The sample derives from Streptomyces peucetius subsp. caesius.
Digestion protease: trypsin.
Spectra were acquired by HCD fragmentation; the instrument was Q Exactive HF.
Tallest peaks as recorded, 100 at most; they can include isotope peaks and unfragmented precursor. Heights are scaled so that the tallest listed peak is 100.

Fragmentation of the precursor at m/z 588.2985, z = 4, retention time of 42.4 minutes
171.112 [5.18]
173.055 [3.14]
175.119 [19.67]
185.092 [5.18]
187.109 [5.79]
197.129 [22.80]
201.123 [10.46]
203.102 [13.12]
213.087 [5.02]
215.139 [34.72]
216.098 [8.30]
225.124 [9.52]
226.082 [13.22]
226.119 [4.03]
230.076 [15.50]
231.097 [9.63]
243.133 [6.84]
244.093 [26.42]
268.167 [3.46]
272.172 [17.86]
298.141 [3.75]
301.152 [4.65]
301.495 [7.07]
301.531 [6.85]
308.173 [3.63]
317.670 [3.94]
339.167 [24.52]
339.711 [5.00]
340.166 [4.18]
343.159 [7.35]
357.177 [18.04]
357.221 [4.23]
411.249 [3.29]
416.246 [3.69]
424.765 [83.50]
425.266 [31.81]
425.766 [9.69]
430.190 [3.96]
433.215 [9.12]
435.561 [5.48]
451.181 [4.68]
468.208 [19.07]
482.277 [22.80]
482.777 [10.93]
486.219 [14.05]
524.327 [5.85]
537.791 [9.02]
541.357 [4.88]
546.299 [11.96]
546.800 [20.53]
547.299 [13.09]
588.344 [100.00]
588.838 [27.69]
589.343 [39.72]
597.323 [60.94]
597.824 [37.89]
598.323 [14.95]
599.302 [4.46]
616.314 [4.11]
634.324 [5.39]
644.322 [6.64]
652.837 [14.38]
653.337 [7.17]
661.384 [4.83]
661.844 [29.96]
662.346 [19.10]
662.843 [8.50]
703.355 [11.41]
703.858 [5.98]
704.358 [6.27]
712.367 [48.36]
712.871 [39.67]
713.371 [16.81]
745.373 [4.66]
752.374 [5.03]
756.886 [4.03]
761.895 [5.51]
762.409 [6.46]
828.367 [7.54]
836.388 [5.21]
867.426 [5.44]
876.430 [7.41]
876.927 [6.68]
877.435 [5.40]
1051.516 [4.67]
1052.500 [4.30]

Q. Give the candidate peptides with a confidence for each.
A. {"EINELGGDVTETEDGLHIRPR": "secure, 99%"}

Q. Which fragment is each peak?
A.
- internal LG, 171.112
- internal GD, 173.055
- y1, 175.119
- internal VT, 201.123
- internal TE-CO, 203.102
- internal TE-H2O, 213.087
- a2, 215.139
- internal NE-CO, 216.098
- b2-H2O, 225.124
- internal NE-H2O, 226.082
- internal GGD, 230.076
- internal TE, 231.097
- b2, 243.133
- internal NE, 244.093
- y2, 272.172
- internal GLH, 308.173
- b3-H2O, 339.167
- y5++, 339.711
- internal LGGD, 343.159
- b3, 357.177
- y3-NH3, 411.249
- y7-NH3++, 416.246
- y7++, 424.765
- y7++ iso1, 425.266
- y7++ iso2, 425.766
- b4-H2O, 468.208
- y8++, 482.277
- y8++ iso1, 482.777
- b4, 486.219
- y4-NH3, 524.327
- y9-H2O++, 537.791
- y4, 541.357
- y9++, 546.800
- y9++ iso1, 547.299
- y10++, 597.323
- y10++ iso1, 597.824
- y10++ iso2, 598.323
- b5, 599.302
- y11-H2O++, 652.837
- y11-H2O++ iso1, 653.337
- y5-NH3, 661.384
- y11++, 661.844
- y11++ iso1, 662.346
- y11++ iso2, 662.843
- y19+++, 703.355
- y12++, 712.367
- y12++ iso1, 712.871
- y12++ iso2, 713.371
- y13++, 761.895
- b8, 828.367
- y16-H2O++, 867.426
- y16++, 876.430
- y16++ iso1, 876.927
- y16++ iso2, 877.435

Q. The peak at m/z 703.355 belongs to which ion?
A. The annotation at m/z 703.355 is y19+++, which stands for the last 19 residues (NELGGDVTETEDGLHIRPR), charge 3+.

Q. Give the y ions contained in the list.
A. y1, y2, y4, y5, y7, y8, y9, y10, y11, y12, y13, y16 and y19.

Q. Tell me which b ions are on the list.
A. b2, b3, b4, b5 and b8.